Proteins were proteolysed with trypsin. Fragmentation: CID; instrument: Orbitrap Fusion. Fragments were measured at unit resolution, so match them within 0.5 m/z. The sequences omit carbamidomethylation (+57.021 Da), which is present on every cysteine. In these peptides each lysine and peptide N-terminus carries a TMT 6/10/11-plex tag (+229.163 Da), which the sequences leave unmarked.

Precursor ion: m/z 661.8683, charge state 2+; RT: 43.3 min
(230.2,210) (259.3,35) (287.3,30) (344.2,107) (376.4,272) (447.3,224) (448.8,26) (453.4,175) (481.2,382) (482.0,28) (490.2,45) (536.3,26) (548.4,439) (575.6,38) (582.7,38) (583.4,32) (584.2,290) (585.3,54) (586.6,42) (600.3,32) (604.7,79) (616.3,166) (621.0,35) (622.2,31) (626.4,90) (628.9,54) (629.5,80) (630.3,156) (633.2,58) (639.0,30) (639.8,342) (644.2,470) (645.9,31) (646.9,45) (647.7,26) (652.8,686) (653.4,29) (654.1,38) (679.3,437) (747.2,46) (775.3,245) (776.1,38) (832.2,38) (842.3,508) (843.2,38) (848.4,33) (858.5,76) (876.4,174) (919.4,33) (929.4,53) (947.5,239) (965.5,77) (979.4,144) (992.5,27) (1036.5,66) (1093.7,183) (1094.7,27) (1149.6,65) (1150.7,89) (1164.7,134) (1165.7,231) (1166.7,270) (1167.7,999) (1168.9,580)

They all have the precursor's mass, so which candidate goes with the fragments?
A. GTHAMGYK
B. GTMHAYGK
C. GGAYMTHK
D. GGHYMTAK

Chosen: D (GGHYMTAK).

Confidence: 99%
Fragment assignments: 259.3 a1, 287.3 b1, 344.2 b2, 376.4 y1, 447.3 y2, 453.4 a3, 481.2 b3, 490.2 y6^2, 548.4 y3, 616.3 a4, 626.4 b4-H2O, 644.2 b4, 652.8 precursor-H2O^2, 679.3 y4, 775.3 b5, 842.3 y5, 843.2 y5 13C, 848.4 a6, 858.5 b6-H2O, 876.4 b6, 919.4 a7, 929.4 b7-H2O, 947.5 b7, 979.4 y6, 1036.5 y7